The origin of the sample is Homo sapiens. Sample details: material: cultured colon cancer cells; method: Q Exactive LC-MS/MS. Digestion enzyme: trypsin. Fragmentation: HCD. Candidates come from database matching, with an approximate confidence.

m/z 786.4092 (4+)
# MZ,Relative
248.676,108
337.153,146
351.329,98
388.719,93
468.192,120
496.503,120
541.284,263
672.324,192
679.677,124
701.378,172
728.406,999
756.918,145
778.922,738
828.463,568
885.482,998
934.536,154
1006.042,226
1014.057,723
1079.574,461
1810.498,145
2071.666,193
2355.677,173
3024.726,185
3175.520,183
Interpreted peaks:
* 337.153 = b4-H2O
* 468.192 = b5-H2O
* 541.284 = int PGMALA
* 701.378 = y6
* 728.406 = y13 2+
* 778.922 = y14 2+
* 828.463 = y15 2+
* 885.482 = y16 2+
* 1014.057 = y19 2+
* 1079.574 = y20 2+
What it could be:
- EAPGMALAMLMGSLNVTPLGMLSRPVC(+57.02)GIR 60%
- none of these 40%